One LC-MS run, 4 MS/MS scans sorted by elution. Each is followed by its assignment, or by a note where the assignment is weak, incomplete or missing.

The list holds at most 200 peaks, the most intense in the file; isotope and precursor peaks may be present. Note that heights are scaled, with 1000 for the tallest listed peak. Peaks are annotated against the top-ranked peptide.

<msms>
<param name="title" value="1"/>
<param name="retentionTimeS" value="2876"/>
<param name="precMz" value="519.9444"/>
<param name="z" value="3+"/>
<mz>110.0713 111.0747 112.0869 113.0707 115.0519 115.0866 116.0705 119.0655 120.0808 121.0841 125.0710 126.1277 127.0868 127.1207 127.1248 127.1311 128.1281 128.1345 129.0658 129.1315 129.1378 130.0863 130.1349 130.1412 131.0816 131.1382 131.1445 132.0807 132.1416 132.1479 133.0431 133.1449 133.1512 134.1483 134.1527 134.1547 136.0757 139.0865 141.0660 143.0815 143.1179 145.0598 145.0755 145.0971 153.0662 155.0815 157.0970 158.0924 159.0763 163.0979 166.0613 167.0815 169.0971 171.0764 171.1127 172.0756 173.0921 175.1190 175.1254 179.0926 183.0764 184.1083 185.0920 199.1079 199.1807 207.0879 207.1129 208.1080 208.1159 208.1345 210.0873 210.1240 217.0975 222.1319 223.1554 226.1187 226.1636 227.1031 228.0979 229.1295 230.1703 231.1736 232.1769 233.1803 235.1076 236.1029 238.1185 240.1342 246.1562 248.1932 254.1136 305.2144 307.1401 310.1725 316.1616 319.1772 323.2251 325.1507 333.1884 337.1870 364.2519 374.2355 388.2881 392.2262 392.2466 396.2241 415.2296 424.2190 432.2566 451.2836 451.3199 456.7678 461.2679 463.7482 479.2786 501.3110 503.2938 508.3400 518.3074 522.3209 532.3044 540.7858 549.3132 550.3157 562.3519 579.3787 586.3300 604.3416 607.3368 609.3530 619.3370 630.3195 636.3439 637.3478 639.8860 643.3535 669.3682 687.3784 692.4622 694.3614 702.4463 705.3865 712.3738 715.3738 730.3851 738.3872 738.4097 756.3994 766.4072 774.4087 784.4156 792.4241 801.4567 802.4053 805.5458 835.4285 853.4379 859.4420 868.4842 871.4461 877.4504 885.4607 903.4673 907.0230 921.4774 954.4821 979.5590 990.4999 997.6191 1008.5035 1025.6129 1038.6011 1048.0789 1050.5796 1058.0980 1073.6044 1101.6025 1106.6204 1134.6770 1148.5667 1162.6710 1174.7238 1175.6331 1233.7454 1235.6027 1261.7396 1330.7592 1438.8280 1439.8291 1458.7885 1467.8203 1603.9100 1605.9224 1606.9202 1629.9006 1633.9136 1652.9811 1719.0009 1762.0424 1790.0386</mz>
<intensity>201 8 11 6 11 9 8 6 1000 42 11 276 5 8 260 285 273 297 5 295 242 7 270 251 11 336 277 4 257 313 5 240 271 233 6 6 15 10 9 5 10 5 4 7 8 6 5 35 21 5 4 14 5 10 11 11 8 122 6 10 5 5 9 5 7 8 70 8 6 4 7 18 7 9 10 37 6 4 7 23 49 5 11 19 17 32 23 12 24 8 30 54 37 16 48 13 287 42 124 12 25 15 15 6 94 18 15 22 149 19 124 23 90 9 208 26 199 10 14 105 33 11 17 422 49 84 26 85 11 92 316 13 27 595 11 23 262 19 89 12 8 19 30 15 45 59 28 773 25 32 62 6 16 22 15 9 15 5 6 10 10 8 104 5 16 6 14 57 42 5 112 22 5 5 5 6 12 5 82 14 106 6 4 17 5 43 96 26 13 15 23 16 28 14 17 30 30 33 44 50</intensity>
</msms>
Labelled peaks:
y(1): 175.1190
y(2): 246.1562
y(3): 333.1884
y(4): 432.2566
y(5): 503.2938
y(6): 604.3416
y(7): 705.3865
y(8): 774.4087
y(9): 921.4774
y(10): 1008.5035
b(1): 392.2466
b(2): 479.2786
b(3): 550.3157
b(4): 637.3478
b(5): 784.4156
b(6): 853.4379
b(7): 954.4821
y(1)-NH3: 158.0924
y(2)-NH3: 229.1295
y(3)-NH3: 316.1616
y(4)-NH3: 415.2296
y(6)-H2O: 586.3300
y(7)-H2O: 687.3784
y(8)-H2O: 756.3994
y(9)-H2O: 903.4673
y(10)-H2O: 990.4999
y(12)-H2O: 1148.5667
b(2)-H2O: 461.2679
b(3)-H2O: 532.3044
b(4)-H2O: 619.3370
b(5)-H2O: 766.4072
b(6)-H2O: 835.4285
a(1): 364.2519
a(2): 451.2836
a(3): 522.3209
a(4): 609.3530
internal-SA-CO: 131.0816
internal-SA-H2O: 141.0660
internal-S(-18.01)T-CO: 143.0815
internal-AV-CO: 143.1179
internal-TA-CO: 145.0971
internal-S(-18.01)T-H2O: 153.0662
internal-TA-H2O: 155.0815
internal-SA: 159.0763
internal-S(-18.01)T: 171.0764
internal-AV: 171.1127
internal-TA: 173.0921
internal-SF-CO: 207.1129
internal-FS(-18.01): 217.0975
internal-SF: 235.1076
immonium R-NH3: 112.0869
immonium F: 120.0808
tag ion: 305.2144
reporter: 126.1277
reporter: 127.1207
reporter: 127.1248
reporter: 127.1311
reporter: 128.1281
reporter: 128.1345
reporter: 129.1315
reporter: 129.1378
reporter: 130.1349
reporter: 130.1412
reporter: 131.1382
reporter: 131.1445
reporter: 132.1416
reporter: 132.1479
reporter: 133.1449
reporter: 133.1512
reporter: 134.1483
reporter: 134.1527
reporter: 134.1547
immonium F isotope: 121.0841
internal-SF-CO isotope: 208.1159
Best match: (+304.21)-SSASFS(-18.01)TTAVSAR - 0.70; else (+304.21)-SSASFST(-18.01)TAVSAR - 0.20
The fragments leave the site open.

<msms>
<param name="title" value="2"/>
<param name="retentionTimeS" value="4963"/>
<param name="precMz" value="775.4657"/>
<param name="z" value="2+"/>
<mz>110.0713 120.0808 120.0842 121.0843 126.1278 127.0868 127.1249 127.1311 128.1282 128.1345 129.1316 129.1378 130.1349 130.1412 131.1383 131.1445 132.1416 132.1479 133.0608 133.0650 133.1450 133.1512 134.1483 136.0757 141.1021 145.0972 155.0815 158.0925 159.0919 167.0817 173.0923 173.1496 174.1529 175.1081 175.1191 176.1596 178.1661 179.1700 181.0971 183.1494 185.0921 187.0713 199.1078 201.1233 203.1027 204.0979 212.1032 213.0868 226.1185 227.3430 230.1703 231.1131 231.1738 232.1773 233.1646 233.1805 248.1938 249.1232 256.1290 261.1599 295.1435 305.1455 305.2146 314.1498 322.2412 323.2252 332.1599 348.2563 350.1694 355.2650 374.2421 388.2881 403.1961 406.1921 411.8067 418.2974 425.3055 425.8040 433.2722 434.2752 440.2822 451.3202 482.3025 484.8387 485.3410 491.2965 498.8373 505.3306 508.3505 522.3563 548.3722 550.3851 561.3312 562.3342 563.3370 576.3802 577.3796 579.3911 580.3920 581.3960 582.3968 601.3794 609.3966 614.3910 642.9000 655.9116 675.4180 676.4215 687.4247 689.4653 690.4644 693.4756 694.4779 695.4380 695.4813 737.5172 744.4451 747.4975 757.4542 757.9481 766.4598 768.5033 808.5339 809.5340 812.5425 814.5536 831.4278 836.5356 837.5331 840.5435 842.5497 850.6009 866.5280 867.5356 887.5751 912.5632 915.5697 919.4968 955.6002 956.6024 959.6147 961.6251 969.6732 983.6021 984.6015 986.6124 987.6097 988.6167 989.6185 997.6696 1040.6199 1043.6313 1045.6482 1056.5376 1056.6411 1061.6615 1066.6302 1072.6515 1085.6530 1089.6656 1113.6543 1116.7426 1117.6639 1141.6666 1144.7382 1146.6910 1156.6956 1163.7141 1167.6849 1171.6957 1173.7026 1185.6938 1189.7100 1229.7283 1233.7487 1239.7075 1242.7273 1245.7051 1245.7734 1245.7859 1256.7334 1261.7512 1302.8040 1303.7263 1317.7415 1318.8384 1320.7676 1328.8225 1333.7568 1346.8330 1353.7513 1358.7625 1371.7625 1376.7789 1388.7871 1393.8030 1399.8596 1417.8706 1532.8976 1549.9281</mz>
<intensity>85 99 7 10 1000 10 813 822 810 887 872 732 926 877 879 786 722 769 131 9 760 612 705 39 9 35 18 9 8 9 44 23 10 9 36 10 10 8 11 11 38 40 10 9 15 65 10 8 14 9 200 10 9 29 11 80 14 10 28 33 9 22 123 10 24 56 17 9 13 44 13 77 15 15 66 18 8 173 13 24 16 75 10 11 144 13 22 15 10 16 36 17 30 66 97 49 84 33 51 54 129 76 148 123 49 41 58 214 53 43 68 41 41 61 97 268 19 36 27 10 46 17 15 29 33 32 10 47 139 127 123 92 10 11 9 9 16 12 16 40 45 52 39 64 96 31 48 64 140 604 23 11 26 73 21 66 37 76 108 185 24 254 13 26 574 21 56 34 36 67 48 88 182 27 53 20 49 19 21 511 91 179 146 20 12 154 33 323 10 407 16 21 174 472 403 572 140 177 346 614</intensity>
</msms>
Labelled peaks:
y(2): 204.0979
y(3): 305.1455
y(4): 406.1921
b(1): 737.5172
b(2): 850.6009
b(3): 997.6696
b(4): 1144.7382
b(5): 1245.7859
b(6): 1346.8330
b(7): 1417.8706
y(2)-NH3: 187.0713
b(5)-H2O++: 614.3910
b(6)-H2O: 1328.8225
b(7)-H2O: 1399.8596
a(3): 969.6732
a(4): 1116.7426
a(6): 1318.8384
prec-H2O++: 766.4598
prec: 1549.9281
internal-FTT-H2O: 332.1599
internal-FTT: 350.1694
immonium F: 120.0808
tag ion: 305.2146
reporter: 126.1278
reporter: 127.1249
reporter: 127.1311
reporter: 128.1282
reporter: 128.1345
reporter: 129.1316
reporter: 129.1378
reporter: 130.1349
reporter: 130.1412
reporter: 131.1383
reporter: 131.1445
reporter: 132.1416
reporter: 132.1479
reporter: 133.1450
reporter: 133.1512
reporter: 134.1483
immonium F isotope: 121.0843
Best match: (+304.21)-K(+304.21)LFFTTAN - 0.99

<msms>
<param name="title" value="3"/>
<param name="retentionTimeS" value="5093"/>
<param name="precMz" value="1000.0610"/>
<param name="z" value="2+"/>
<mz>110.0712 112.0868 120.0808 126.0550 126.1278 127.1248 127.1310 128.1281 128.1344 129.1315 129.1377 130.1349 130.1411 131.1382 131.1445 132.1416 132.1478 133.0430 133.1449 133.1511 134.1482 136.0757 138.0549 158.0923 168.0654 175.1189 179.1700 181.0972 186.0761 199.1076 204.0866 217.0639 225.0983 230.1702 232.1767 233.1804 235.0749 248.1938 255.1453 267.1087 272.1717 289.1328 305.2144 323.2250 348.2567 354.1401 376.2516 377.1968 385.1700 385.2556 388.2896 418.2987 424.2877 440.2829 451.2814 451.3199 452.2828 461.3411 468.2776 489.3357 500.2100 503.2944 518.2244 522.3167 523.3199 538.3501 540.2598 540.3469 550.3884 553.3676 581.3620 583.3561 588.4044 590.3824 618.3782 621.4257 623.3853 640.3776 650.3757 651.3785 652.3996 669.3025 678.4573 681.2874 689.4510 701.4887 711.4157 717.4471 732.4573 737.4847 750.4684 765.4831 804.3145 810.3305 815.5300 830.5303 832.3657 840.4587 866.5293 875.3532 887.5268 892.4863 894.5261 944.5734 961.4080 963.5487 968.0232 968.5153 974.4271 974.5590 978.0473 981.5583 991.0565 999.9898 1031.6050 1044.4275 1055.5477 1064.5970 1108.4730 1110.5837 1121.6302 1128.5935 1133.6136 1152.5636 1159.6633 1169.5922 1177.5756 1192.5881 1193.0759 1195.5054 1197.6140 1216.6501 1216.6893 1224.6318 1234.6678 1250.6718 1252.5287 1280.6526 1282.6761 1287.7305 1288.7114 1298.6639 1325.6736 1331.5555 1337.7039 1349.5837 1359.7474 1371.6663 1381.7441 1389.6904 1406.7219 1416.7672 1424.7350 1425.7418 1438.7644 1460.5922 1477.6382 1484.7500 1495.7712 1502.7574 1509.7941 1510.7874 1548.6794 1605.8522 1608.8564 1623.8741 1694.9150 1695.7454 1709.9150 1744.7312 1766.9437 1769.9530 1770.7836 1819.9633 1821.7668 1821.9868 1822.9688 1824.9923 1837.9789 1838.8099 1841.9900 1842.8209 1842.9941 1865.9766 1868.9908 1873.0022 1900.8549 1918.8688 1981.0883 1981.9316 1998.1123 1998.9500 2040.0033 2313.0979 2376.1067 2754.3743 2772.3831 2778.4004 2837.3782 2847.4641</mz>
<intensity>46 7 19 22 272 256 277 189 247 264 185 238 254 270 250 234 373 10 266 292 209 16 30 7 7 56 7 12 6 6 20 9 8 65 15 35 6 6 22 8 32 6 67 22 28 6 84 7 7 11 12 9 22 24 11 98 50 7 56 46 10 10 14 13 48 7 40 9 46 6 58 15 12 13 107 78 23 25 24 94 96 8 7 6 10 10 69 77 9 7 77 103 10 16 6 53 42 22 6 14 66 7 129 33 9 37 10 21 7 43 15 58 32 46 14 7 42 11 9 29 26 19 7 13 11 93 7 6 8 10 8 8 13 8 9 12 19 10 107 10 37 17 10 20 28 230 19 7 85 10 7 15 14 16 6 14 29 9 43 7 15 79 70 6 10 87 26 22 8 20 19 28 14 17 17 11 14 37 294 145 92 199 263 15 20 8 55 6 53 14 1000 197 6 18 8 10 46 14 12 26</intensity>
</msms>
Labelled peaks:
y(1): 175.1189
y(2): 272.1717
y(3): 385.2556
y(5): 583.3561
y(6): 640.3776
y(7): 711.4157
y(8): 840.4587
y(9): 968.5153
y(10): 1055.5477
y(11): 1169.5922
y(12): 1282.6761
y(13): 1381.7441
y(14): 1510.7874
y(15): 1623.8741
b(1): 376.2516
b(2): 489.3357
b(3): 618.3782
b(4): 717.4471
b(5): 830.5303
b(6): 944.5734
b(7): 1031.6050
b(8): 1159.6633
b(9): 1288.7114
b(10): 1359.7474
b(11): 1416.7672
b(15): 1824.9923
y(1)-NH3: 158.0923
y(2)-NH3: 255.1453
y(11)-NH3: 1152.5636
y(15)-H2O: 1605.8522
a(1): 348.2567
a(2): 461.3411
a(3): 590.3824
a(4): 689.4510
prec-H2O++: 991.0565
immonium R-NH3: 112.0868
tag ion: 305.2144
reporter: 126.1278
reporter: 127.1248
reporter: 127.1310
reporter: 128.1281
reporter: 128.1344
reporter: 129.1315
reporter: 129.1377
reporter: 130.1349
reporter: 130.1411
reporter: 131.1382
reporter: 131.1445
reporter: 132.1416
reporter: 132.1478
reporter: 133.1449
reporter: 133.1511
reporter: 134.1482
Best match: (+304.21)-ALEVLNSQEAGPTLPR - 0.99

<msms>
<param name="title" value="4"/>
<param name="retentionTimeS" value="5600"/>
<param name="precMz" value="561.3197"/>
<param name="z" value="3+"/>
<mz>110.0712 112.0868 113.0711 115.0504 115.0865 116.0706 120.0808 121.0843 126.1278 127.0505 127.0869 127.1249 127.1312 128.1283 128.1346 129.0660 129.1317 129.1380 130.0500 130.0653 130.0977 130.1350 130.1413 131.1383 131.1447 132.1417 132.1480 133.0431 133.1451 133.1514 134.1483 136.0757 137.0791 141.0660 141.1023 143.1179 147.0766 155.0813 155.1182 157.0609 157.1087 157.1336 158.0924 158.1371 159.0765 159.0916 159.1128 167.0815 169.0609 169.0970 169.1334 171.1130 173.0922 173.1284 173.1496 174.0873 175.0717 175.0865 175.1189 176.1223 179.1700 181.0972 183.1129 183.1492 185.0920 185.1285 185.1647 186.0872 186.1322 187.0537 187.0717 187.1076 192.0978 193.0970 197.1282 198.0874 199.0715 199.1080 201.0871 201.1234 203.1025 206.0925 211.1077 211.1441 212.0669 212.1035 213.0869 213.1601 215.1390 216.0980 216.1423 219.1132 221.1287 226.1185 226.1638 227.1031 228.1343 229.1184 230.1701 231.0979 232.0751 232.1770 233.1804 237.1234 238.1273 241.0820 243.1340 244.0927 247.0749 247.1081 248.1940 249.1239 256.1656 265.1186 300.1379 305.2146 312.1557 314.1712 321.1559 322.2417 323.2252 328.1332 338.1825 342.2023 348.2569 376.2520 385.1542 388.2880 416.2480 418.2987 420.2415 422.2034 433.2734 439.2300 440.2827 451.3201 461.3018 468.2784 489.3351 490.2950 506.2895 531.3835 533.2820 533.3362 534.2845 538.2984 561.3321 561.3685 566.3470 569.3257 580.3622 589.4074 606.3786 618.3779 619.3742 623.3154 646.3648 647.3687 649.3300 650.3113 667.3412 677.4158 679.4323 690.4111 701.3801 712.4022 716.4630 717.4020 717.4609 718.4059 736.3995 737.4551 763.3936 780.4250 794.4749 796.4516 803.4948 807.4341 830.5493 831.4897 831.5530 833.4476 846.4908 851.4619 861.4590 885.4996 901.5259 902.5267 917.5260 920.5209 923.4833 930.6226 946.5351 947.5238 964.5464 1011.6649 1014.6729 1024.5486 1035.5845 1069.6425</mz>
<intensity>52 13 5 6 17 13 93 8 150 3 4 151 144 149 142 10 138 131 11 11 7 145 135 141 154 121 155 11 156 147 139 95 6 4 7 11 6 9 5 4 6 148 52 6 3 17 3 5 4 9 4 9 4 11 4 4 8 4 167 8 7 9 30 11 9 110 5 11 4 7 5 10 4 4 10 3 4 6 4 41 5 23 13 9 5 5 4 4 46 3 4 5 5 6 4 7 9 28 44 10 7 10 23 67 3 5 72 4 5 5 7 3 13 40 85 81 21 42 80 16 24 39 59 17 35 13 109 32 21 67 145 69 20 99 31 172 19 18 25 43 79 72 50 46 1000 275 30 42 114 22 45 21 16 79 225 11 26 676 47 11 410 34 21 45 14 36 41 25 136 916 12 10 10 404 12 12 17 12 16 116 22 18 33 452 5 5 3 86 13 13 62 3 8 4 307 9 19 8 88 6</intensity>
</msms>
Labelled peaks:
y(1): 175.1189
y(2): 338.1825
y(3): 439.2300
y(4): 538.2984
y(5): 667.3412
y(6): 780.4250
y(7): 851.4619
y(8): 964.5464
y(9): 1035.5845
b(1): 420.2415
b(2): 534.2845
b(3): 647.3687
b(4): 718.4059
b(5): 831.4897
b(6): 902.5267
y(1)-H2O: 157.1087
y(1)-NH3: 158.0924
y(2)-NH3: 321.1559
y(3)-NH3: 422.2034
y(5)-H2O: 649.3300
y(5)-NH3: 650.3113
y(6)-NH3: 763.3936
y(7)-H2O: 833.4476
y(8)-H2O: 946.5351
y(8)-NH3: 947.5238
b(4)-NH3: 701.3801
b(6)-NH3: 885.4996
a(2): 506.2895
a(3): 619.3742
a(4): 690.4111
a(5): 803.4948
internal-IA-CO: 157.1336
internal-VT-CO: 173.1284
internal-VT-H2O: 183.1129
internal-IA: 185.1285
internal-VT: 201.1234
internal-EV-H2O: 211.1077
internal-LE-CO: 215.1390
internal-NI: 228.1343
internal-EV: 229.1184
internal-TY-CO: 237.1234
internal-LE: 243.1340
internal-TY-H2O: 247.1081
internal-ALA: 256.1656
internal-TY: 265.1186
internal-ALE: 314.1712
internal-LEV: 342.2023
immonium R-NH3: 112.0868
immonium Y: 136.0757
tag ion: 305.2146
reporter: 126.1278
reporter: 127.1249
reporter: 127.1312
reporter: 128.1283
reporter: 128.1346
reporter: 129.1317
reporter: 129.1380
reporter: 130.1350
reporter: 130.1413
reporter: 131.1383
reporter: 131.1447
reporter: 132.1417
reporter: 132.1480
reporter: 133.1451
reporter: 133.1514
reporter: 134.1483
immonium Y isotope: 137.0791
internal-IA-CO isotope: 158.1371
y(1) isotope: 176.1223
internal-IA isotope: 186.1322
internal-LE-CO isotope: 216.1423
internal-TY-CO isotope: 238.1273
Best match: (+304.21)-N(+0.98)NIALALEVTYR - 0.95

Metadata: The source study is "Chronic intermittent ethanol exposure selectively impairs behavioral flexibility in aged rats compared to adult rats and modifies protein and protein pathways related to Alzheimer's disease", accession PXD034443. Species: Rattus norvegicus. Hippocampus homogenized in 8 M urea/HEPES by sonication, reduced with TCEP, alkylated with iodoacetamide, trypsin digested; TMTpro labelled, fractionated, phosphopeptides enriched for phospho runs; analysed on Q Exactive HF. Experimental condition: material: hippocampus; time: young adult (8 weeks old at start); tmt mix: ethanol gavage and water gavage rats; fraction: 1. The protein sample was treated with trypsin for digestion. Data were collected on Q Exactive HF.